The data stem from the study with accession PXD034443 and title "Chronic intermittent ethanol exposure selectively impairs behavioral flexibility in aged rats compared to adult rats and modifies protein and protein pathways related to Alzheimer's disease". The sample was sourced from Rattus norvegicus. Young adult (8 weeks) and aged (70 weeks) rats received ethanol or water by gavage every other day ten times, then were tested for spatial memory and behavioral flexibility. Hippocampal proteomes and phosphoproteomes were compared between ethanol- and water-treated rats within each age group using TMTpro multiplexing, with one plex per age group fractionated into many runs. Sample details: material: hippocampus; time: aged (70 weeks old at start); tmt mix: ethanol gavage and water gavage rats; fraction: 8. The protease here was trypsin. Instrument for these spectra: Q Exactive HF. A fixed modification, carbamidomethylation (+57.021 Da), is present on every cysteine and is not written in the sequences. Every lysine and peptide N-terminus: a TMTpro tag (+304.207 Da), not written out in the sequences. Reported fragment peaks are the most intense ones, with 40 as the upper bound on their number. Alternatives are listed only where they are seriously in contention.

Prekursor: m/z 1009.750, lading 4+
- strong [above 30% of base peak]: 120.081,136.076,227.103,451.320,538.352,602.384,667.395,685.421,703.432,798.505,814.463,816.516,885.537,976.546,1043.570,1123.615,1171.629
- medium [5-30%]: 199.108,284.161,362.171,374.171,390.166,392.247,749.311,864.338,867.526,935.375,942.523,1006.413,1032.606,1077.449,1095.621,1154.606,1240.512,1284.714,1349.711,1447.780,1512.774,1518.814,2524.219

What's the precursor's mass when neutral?
4034.971 Da, i.e. (m/z − 1.00728) × 4.

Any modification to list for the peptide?
No.

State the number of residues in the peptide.
30 residues.

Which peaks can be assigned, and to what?
imm. F at 120.081, imm. Y at 136.076, int PE-CO at 199.108, int PE at 227.103, int FPE at 374.171, int PEY at 390.166, b(1) at 392.247, y(1) at 451.320, y(2) at 538.352, b(3) at 602.384, y(3) at 667.395, b(4)-H2O at 685.421, b(4) at 703.432, b(5)-H2O at 798.505, y(4) at 814.463, b(5) at 816.516, y(5) at 942.523, b(6) at 976.546, y(6) at 1043.570, a(7) at 1095.621, b(7) at 1123.615, y(7)-NH3 at 1154.606, y(7) at 1171.629, y(8) at 1284.714, b(9) at 1349.711, y(9) at 1447.780, b(10) at 1512.774, y(10) at 1518.814, y(20) at 2524.219

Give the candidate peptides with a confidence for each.
SPLTICFPEYPGSNTYEDAAAYIQTQFESK (confidence 99%)

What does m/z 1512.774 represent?
The identity of the m/z 1512.774 peak is b(10): the first 10 residues (SPLTICFPEY), charge 1+.

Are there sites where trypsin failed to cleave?
Zero.

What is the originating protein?
Guanine nucleotide-binding protein G(o) subunit alpha (Gnao1, P59215), residues 282 to 311.

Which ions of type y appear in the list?
y1, y2, y3, y4, y5, y6, y7, y8, y9, y10 and y20.